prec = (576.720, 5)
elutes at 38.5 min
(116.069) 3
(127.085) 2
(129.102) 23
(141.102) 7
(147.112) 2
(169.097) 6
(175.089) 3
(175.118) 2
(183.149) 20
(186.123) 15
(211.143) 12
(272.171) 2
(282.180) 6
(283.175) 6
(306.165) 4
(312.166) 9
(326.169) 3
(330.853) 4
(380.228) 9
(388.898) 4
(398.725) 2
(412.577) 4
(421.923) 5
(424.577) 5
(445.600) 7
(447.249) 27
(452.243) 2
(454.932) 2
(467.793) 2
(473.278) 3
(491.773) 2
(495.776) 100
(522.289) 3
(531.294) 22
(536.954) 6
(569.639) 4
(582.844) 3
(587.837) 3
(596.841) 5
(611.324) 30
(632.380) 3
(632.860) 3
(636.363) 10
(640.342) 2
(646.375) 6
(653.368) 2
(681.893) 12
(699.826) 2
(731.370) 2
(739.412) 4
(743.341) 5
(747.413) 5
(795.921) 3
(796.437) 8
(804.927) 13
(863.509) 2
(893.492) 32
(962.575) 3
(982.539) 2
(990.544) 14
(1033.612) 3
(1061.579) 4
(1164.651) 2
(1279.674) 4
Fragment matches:
| m/z | ion |
|---|---|
| 175.118 | y1 |
| 272.171 | y2 |
| 611.324 | y5 |
| 306.165 | y5^2 |
| 739.412 | y6 |
| 796.437 | y7 |
| 398.725 | y7^2 |
| 893.492 | y8 |
| 447.249 | y8^2 |
| 990.544 | y9 |
| 495.776 | y9^2 |
| 330.853 | y9^3 |
| 1061.579 | y10 |
| 531.294 | y10^2 |
| 587.837 | y11^2 |
| 636.363 | y12^2 |
| 424.577 | y12^3 |
| 982.539 | b10 |
| 491.773 | b10^2 |
| 596.841 | b12^2 |
| 646.375 | b13^2 |
| 681.893 | b14^2 |
| 454.932 | b14^3 |
| 747.413 | b15^2 |
| 804.927 | b16^2 |
| 536.954 | b16^3 |
| 312.166 | b4-H2O |
| 795.921 | b16-H2O^2 |
| 141.102 | internal AP-CO |
| 169.097 | internal AP |
| 183.149 | internal PI-CO |
| 186.123 | internal GK |
| 211.143 | internal PI |
| 282.180 | internal PIA |
| 283.175 | internal GKP |
| 326.169 | internal DPI |
| 380.228 | internal PPGK |
| 653.368 | internal PSRPSK |
Suggested sequence: GSGKPSRPSKPIVAMDPIAPPGKPQNPR
Match confidence: high, 99%
Elemental formula: C126H211N39O36S | Monoisotopic mass: 2878.5600 Da | Protein: Titin (TTN, Q8WZ42) | Protein positions: 30940-30967 | Protein's organism: Homo sapiens | Measured neutral mass: 2878.564 Da

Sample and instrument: Organism(s): Homo sapiens. Proteins were digested with trypsin. Tandem mass spectra were obtained by HCD.